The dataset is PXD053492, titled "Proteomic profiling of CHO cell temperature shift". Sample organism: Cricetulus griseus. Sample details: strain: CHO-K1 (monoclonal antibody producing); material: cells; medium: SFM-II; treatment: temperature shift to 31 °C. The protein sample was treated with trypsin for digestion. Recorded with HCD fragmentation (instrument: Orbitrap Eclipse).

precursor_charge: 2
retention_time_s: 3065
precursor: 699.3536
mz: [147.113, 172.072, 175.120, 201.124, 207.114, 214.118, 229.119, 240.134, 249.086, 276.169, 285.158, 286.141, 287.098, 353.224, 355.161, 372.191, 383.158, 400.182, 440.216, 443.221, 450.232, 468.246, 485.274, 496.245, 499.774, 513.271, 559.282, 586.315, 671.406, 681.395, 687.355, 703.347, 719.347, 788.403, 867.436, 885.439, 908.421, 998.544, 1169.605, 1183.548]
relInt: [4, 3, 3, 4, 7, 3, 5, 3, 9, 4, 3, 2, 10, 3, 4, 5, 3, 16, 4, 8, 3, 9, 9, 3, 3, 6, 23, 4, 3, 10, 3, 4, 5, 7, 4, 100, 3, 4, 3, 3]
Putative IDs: {"LDGNLPTQPGETR": "99%"}
Mods: none | Monoisotopic mass: 1396.6947 Da | Precursor error: -1.4 ppm | Cleavages seen: 9 of 12 | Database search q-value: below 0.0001
Fragment matches:
ion	m/z
int. GN	172.072
y1	175.120
a2	201.124
b2	229.119
y2	276.169
int. GNL	285.158
b3	286.141
int. DGN	287.098
a4	372.191
b4-NH3	383.158
b4	400.182
y8²⁺	443.221
a5	485.274
b5-NH3	496.245
y9²⁺	499.774
b5	513.271
y5	559.282
y6	687.355
y7	788.403
y8-H2O	867.436
y8	885.439
y9	998.544
y11	1169.605